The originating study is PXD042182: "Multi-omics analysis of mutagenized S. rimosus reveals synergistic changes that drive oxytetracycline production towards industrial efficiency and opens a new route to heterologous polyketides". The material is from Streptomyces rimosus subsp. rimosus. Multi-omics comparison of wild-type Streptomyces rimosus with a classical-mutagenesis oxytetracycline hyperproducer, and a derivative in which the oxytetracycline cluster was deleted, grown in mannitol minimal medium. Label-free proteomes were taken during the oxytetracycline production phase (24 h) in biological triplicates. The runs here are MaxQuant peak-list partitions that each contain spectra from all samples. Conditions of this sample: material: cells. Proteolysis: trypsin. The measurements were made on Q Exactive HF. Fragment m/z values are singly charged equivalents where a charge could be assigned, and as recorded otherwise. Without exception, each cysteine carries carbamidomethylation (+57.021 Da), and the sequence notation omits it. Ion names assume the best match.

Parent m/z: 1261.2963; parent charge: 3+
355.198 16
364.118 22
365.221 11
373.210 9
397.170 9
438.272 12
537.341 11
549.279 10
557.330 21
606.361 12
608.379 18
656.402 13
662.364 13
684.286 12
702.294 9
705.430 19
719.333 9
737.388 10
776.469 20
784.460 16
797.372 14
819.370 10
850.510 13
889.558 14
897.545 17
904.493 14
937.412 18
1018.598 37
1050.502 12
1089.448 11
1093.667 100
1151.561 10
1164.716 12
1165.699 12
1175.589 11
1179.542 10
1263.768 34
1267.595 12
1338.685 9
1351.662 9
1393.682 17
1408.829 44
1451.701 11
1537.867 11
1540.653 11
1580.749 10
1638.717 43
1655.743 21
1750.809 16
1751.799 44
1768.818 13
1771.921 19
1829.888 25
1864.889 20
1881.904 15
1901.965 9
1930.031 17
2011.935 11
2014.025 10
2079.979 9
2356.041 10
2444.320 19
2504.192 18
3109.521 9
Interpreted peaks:
y3+ 373.210
y5+ 557.330
y6+ 656.402
y7+ 784.460
y8+ 897.545
y10+ 1093.667
y11+ 1164.716
y13+ 1408.829
y14+ 1537.867
y16+ 1771.921
b7+ 719.333
b15+ 1655.743
b16+ 1768.818
b17+ 1881.904
y3-H2O+ 355.198
b7-NH3+ 702.294
b10-H2O+ 1089.448
b15-NH3+ 1638.717
b15-H2O++ 819.370
b16-H2O+ 1750.809
b16-NH3+ 1751.799
b17-NH3+ 1864.889
b19-H2O+ 2079.979
b21-H2O+ 2356.041
ESM[+15.9949] internal 364.118
PAPV internal 365.221
PVIQ internal 438.272
PVIQV internal 537.341
PSHQV internal 549.279
PAPVIQ internal 606.361
PVIQVA internal 608.379
PSHQVI internal 662.364
Match: QTTTGETLCDPSHQVILESM[+15.9949]EFPAPVIQVAIEPK (high)
Modifications: oxidation on M20
Calculated mass: 3780.8590 Da
Mass error: +2.1 ppm
Intensity explained: 57%
Cleavages seen: 14 of 33
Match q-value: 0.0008
Species: Streptomyces rimosus
Observed mass: 3780.867 Da
Stretches of unproven order: Q1-T7, L8-V15, S19-M20, F22-P23, P25-V26, A30-I31, E32-K34